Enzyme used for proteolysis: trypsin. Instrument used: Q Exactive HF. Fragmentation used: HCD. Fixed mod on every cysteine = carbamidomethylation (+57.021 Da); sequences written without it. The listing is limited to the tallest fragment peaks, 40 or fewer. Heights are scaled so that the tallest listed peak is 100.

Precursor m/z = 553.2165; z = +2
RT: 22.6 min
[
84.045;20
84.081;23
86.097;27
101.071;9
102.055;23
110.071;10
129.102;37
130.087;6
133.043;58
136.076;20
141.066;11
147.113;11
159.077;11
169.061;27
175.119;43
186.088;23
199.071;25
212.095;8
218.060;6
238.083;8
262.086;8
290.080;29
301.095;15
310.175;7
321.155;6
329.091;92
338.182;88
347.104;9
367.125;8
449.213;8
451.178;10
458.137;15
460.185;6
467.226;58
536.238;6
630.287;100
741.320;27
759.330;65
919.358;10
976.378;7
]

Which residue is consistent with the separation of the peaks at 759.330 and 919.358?
The gap equals 160.028 and corresponds to cysteine (C) with carbamidomethylation, which has a residue mass of 160.031.

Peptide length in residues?
Its length is 8 residues.

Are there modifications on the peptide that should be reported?
Negative.

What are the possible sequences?
EGCEYEYR, confident

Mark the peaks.
84.045 = E-H2O immonium | 102.055 = a1 | 133.043 = C(cam) immonium | 136.076 = Y immonium | 159.077 = a2 | 169.061 = b2-H2O | 175.119 = y1 | 218.060 = internal GC | 262.086 = internal CE-CO | 290.080 = internal CE | 321.155 = y2-NH3 | 329.091 = b3-H2O | 338.182 = y2 | 347.104 = b3 | 449.213 = y3-H2O | 451.178 = y6-H2O²⁺ | 458.137 = b4-H2O | 460.185 = y6²⁺ | 467.226 = y3 | 630.287 = y4 | 741.320 = y5-H2O | 759.330 = y5 | 919.358 = y6 | 976.378 = y7